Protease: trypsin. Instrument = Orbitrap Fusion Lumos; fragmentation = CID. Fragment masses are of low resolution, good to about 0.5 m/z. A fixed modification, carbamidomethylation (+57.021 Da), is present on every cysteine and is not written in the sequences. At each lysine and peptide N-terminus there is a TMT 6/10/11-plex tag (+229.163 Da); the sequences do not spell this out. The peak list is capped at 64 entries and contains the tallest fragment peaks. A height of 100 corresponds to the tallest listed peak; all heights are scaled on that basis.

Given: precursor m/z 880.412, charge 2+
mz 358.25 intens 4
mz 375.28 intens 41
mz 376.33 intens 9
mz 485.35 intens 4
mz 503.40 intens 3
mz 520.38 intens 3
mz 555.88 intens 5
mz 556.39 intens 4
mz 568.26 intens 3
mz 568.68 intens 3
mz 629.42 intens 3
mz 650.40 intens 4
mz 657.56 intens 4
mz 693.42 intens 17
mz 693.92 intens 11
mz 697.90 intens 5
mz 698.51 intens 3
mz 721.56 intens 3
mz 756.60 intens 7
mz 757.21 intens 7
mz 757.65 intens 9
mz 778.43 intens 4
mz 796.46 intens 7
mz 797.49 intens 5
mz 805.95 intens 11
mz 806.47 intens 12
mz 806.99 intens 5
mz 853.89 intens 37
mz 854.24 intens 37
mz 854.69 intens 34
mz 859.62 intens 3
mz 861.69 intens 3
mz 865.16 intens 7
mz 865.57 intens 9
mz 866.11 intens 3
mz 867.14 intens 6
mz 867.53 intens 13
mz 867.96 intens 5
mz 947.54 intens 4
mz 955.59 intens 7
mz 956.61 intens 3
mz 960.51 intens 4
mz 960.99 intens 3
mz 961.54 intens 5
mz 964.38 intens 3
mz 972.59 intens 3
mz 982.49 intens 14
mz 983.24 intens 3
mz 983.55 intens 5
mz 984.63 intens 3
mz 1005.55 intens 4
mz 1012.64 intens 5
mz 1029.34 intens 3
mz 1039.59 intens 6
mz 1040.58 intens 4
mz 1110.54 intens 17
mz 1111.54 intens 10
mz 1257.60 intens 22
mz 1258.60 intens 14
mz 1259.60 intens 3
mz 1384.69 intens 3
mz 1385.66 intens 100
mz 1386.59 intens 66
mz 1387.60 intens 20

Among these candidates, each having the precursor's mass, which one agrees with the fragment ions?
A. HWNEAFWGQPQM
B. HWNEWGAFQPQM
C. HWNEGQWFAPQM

B fits best.

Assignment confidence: near certain, 99%
Fragment annotation: 358.25 (y3-NH3+), 375.28 (y3+), 376.33 (y3+ 13C), 693.42 (b9++), 796.46 (b4+), 805.95 (b11++), 982.49 (b5+), 1039.59 (b6+), 1040.58 (b6+ 13C), 1110.54 (b7+), 1111.54 (b7+ 13C), 1257.60 (b8+), 1258.60 (b8+ 13C), 1385.66 (b9+), 1386.59 (b9+ 13C)